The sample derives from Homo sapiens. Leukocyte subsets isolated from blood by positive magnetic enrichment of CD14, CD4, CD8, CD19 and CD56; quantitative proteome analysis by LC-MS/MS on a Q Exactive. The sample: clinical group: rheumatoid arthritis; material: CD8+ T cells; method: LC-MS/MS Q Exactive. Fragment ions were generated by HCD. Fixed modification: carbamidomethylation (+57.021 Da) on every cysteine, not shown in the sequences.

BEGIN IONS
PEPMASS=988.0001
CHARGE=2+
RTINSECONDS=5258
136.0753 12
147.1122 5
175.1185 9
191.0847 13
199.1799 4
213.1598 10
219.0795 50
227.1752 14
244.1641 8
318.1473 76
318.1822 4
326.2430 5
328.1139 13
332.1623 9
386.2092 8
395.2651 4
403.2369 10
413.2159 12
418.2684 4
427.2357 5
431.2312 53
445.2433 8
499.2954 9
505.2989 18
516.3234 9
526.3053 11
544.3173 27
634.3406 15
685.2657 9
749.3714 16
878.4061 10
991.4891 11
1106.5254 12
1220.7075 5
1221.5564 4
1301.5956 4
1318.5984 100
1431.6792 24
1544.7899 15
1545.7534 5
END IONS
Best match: SMVILLPDDIEDESTGLK
How sure: 0.99
Precursor error: -0.5 ppm; Bonds covered: 14 of 17; Protein: Leukocyte elastase inhibitor (SERPINB1, P30740); Location: 227-244; Taxon: Homo sapiens
Marked peaks: 147.11 -> y1, 418.27 -> y4, 505.30 -> y5, 634.34 -> y6, 749.37 -> y7, 878.41 -> y8, 991.49 -> y9, 1106.53 -> y10, 1221.56 -> y11, 1318.60 -> y12, 1431.68 -> y13, 1544.79 -> y14, 219.08 -> b2, 318.15 -> b3, 431.23 -> b4, 544.32 -> b5, 1301.60 -> y12-NH3, 413.22 -> b4-H2O, 526.31 -> b5-H2O, 191.08 -> a2, 403.24 -> a4, 516.32 -> a5, 199.18 -> IL-CO internal, 213.16 -> VI internal, 227.18 -> IL internal, 326.24 -> VIL internal, 328.11 -> PDD internal, 685.27 -> PDDIED internal